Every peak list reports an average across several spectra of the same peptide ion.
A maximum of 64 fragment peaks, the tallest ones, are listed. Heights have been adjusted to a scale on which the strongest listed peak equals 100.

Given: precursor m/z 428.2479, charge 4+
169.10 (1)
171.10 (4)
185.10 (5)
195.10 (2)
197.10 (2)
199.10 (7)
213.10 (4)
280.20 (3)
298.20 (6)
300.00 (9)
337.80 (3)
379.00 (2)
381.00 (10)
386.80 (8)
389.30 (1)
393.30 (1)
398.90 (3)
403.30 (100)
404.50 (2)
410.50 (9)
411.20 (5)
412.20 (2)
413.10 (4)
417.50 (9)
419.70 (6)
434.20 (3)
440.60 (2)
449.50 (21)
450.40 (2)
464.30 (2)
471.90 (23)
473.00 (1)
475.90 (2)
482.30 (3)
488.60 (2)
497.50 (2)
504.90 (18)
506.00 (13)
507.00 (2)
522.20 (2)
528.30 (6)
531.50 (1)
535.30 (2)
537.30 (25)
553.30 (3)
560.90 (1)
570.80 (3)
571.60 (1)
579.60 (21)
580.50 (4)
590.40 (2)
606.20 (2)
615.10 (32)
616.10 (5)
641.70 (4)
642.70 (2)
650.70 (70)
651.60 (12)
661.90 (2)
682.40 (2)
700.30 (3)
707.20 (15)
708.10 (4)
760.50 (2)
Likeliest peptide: TPVLAAFLHGISNNKK
P(correct): 99%
Calculated mass: 1708.9624 Da | Explained intensity: 50% | Bonds covered: 8 of 15 | Organism: Gallus gallus | Order taken from the database: H9-K16
Annotation: 171.10 (a2), 199.10 (b2), 280.20 (b3-H2O), 298.20 (b3), 300.00 (y8+++), 410.50 (y11+++), 411.20 (b4), 412.20 (b4 isotope), 449.50 (y8++), 471.90 (y13+++), 482.30 (b5), 535.30 (b6-H2O), 537.30 (y15+++), 553.30 (b6), 579.60 (y10++), 615.10 (y11++), 650.70 (y12++), 682.40 (b7-H2O), 700.30 (b7), 707.20 (y13++)

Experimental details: In terms of species, the sample is from Gallus gallus. How were the ions fragmented? By CID. Fragment tolerance: 0.5 m/z.